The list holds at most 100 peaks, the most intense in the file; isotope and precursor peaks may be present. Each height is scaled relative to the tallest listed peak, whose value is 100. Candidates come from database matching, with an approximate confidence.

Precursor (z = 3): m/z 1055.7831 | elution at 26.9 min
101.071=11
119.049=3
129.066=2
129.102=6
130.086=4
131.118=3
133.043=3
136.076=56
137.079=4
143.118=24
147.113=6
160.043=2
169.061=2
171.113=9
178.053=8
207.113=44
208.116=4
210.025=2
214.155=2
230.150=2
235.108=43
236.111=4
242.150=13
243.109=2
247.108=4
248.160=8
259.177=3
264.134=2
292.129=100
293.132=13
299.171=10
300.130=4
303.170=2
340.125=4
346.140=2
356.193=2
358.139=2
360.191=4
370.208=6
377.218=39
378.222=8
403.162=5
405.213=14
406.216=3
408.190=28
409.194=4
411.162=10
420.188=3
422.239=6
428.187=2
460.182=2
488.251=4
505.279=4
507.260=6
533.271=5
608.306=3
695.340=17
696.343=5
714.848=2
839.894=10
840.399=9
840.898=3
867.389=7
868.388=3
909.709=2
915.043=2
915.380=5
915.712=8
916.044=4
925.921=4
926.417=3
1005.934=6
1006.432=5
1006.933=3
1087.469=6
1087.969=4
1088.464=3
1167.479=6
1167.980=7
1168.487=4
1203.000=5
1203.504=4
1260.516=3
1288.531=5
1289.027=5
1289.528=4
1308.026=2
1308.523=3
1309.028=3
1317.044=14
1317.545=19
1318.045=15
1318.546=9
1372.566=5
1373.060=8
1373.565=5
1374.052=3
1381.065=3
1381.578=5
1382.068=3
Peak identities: 147.11 is y1 +K, 248.16 is y2 +T, 408.19 is y3 +C[+57.0215], 507.26 is y4 +V, 608.31 is y5 +T, 695.34 is y6 +S, 867.39 is y8 +GD, 714.85 is y13++, 839.89 is y15++ +SY, 925.92 is y17++ +GD, 1005.93 is y18++ +C[+57.0215], 1087.47 is y19++ +Y, 1167.48 is y20++ +C[+57.0215], 1203.00 is y21++ +A, 1288.53 is y23++ +GN, 1317.04 is y24++ +G, 1381.07 is y25++ +Q, 235.11 is b2 +YA, 292.13 is b3 +G, 405.21 is b4 +L, 533.27 is b5 +Q, 129.10 is y1-H2O, 130.09 is y1-NH3, 230.15 is y2-H2O, 1308.03 is y24-H2O++, 207.11 is a2, 264.13 is a3, 377.22 is a4, 505.28 is a5, 129.07 is int. AG, 143.12 is int. GL-CO, 171.11 is int. GL, 214.16 is int. LQ-CO, 242.15 is int. LQ, 243.11 is int. QGG, 299.17 is int. GLQ, 300.13 is int. GGNA, 356.19 is int. GLQG, 370.21 is int. AGLQ, 101.07 is immonium Q, 133.04 is immonium C(cam), 136.08 is immonium Y, 137.08 is immonium Y 13C, 208.12 is a2 13C, 236.11 is b2 13C, 293.13 is b3 13C, 378.22 is a4 13C, 406.22 is b4 13C, 409.19 is y3 13C, 696.34 is y6 13C, 840.40 is y15++ 13C, 840.90 is y15++ 13C2, 868.39 is y8 13C, 926.42 is y17++ 13C, 1006.43 is y18++ 13C, 1006.93 is y18++ 13C2, 1087.97 is y19++ 13C, 1088.46 is y19++ 13C2, 1167.98 is y20++ 13C, 1168.49 is y20++ 13C2, 1203.50 is y21++ 13C, 1289.03 is y23++ 13C, 1289.53 is y23++ 13C2, 1308.52 is y24-H2O++ 13C, 1309.03 is y24-H2O++ 13C2, 1317.55 is y24++ 13C, 1318.05 is y24++ 13C2, 1318.55 is y24++ 13C3, 1381.58 is y25++ 13C, 1382.07 is y25++ 13C2
Candidates: {"YAGLQGGNAC[+57.0215]YC[+57.0215]GDSYGRYGKGDSTVC[+57.0215]TK": "firm, 99%"}
Modified residues: carbamidomethylation on C10, carbamidomethylation on C12 and carbamidomethylation on C27; Formula: C131H197N39O47S3; Precursor error: -3.5 ppm; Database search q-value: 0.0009; Observed mass: 3164.327 Da; Order taken from the database: Y1-A2, G7-N8, G13-D14, S15-Y16, G17-K21, G22-D23

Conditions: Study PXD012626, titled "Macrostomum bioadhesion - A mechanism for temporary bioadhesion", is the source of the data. Material from Macrostomum lignano was analysed. Sample details: strain: DV1; material: adhesive footprints. Enzyme used for proteolysis: trypsin. MS2 spectra: HCD, acquired on Q Exactive.